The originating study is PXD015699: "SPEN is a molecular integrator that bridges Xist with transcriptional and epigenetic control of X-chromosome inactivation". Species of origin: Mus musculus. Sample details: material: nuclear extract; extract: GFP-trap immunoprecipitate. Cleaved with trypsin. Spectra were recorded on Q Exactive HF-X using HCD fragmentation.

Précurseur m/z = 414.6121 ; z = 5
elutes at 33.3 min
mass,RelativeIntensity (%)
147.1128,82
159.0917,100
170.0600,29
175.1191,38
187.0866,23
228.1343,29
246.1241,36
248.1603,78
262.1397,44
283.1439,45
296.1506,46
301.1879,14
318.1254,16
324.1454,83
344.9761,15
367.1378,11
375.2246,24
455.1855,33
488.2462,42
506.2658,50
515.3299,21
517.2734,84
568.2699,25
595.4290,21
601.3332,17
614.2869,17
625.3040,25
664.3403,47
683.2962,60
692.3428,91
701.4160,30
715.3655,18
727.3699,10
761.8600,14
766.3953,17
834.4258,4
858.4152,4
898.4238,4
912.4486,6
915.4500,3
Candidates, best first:
1. LWSWGRNEKGQLGHGDTK, probability 0.90
Theoretical neutral mass: 2068.0239 Da; Precursor mass error: +0.1 ppm; Share of listed intensity explained: 22%; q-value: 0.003; Protein match: Protein RCC2 (Rcc2, Q8BK67)
Peak annotations:
- 147.1128: y1+
- 159.0917: immonium W
- 248.1603: y2+
- 367.1378: internal-GHGD
- 614.2869: y6+
- 727.3699: y7+
- 912.4486: y9+